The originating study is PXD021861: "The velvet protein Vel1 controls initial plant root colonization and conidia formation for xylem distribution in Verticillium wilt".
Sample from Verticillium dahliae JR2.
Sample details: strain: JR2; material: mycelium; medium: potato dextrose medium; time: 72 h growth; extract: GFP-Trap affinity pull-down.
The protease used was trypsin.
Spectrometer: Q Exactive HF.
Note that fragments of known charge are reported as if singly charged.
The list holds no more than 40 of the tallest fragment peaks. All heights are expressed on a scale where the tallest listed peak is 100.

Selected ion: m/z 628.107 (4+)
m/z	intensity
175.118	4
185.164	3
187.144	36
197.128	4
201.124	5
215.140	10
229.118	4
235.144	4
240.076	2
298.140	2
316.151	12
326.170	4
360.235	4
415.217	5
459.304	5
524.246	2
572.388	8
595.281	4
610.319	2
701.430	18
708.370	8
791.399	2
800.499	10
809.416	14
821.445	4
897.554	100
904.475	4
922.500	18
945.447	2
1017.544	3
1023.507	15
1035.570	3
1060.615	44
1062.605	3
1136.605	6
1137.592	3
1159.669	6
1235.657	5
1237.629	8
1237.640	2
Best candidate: TLTAVHDAILSDLVYPVEIVGKR (prob. 99%)
Formula: C114H189N29O34; Explained intensity: 79%; Cleavages seen: 12 of 22; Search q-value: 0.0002; From protein: 40S ribosomal protein S7 (BJF96_g3315, A0A2J8D313); Species: Verticillium dahliae
Interpreted peaks: 175.118 (y1) | 187.144 (a2) | 197.128 (b2-H2O) | 201.124 (int(LS)) | 215.140 (b2) | 229.118 (int(DL)) | 298.140 (int(LSD-H2O)) | 316.151 (int(LSD)) | 326.170 (int(PVE)) | 360.235 (y3) | 415.217 (int(SDLV)) | 459.304 (y4) | 572.388 (y5) | 610.319 (b12-H2O++) | 701.430 (y6) | 791.399 (b8-H2O) | 800.499 (y7) | 809.416 (b8) | 897.554 (y8) | 922.500 (b9) | 1060.615 (y9) | 1237.640 (b12)